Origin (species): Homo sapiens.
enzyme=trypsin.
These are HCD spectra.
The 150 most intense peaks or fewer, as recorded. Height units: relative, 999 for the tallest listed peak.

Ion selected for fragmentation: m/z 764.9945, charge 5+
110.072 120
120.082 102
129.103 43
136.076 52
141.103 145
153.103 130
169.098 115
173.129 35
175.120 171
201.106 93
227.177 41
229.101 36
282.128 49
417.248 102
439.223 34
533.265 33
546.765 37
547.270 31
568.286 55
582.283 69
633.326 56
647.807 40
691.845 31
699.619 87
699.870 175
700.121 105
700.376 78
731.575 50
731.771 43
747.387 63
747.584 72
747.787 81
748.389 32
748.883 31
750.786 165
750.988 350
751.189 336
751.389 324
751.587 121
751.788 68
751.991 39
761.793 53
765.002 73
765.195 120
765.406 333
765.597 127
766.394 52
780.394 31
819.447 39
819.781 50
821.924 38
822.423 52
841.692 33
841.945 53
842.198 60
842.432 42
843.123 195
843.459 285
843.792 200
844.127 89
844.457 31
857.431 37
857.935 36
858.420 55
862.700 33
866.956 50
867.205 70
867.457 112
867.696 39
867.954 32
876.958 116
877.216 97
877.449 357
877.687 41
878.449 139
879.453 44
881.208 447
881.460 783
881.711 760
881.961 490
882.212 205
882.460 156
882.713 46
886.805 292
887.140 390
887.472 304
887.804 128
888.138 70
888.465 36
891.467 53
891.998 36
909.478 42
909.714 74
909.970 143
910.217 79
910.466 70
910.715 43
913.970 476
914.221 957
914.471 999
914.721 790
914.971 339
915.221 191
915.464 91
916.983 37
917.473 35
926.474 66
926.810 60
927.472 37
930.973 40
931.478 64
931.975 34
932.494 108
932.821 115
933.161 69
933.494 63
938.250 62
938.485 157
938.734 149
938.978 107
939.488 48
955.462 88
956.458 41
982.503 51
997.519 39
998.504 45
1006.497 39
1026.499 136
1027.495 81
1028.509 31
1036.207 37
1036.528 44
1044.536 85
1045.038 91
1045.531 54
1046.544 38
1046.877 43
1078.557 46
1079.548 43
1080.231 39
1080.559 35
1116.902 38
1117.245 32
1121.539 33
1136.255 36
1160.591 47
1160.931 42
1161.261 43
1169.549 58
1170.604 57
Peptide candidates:
* APMGTARFGHHMAVLRGAVFAFLGRYEPFSEIER (0.99)
PTMs: none | Elemental formula: C174H262N50O44S2 | Calculated mass: 3819.9242 Da | Precursor mass error: +3.1 ppm | Share of listed intensity explained: 35% | Backbone bonds with an ion: 19 of 33 | From protein: Kelch-like protein 34 (KLHL34, Q8N239) | Observed mass: 3819.936 Da | Order not fixed by the main ion series: M3-H10, V14-R16, G17-A18, F22-L23, G24-R25, S30-E31, I32-E33
Assigned peaks: 110.072 [imm. H], 120.082 [imm. F], 136.076 [imm. Y], 141.103 [a2], 169.098 [b2], 175.120 [y1], 282.128 [b3-H2O], 417.248 [y3], 439.223 [y7^2], 582.283 [b11^2], 633.326 [y5], 647.807 [b12^2], 691.845 [y11^2], 750.786 [y33^5], 750.988 [y33^5 isotope], 751.189 [y33^5 2nd isotope], 751.389 [y33^5 3rd isotope], 765.002 [p^5], 780.394 [y6], 819.447 [y21^3], 819.781 [y21^3 isotope], 821.924 [y13^2], 822.423 [y13^2 isotope], 843.123 [y22^3], 843.459 [y22^3 isotope], 843.792 [y22^3 2nd isotope], 844.127 [y22^3 3rd isotope], 857.431 [y14^2], 857.935 [y14^2 isotope], 867.457 [b16^2], 867.954 [b16^2 isotope], 877.449 [y7], 878.449 [y7 isotope], 879.453 [y7 2nd isotope], 886.805 [y23^3], 887.140 [y23^3 isotope], 887.472 [y23^3 2nd isotope], 887.804 [y23^3 3rd isotope], 930.973 [y15^2], 931.478 [b18^2], 931.975 [b18^2 isotope], 932.494 [y24^3], 932.821 [y24^3 isotope], 933.161 [y24^3 2nd isotope], 933.494 [y24^3 3rd isotope], 998.504 [a10], 1006.497 [y8], 1026.499 [b10], 1027.495 [b10 isotope], 1044.536 [y18^2], 1045.038 [y18^2 isotope], 1045.531 [y18^2 2nd isotope], 1169.549 [y9], 1170.604 [y20-NH3^2]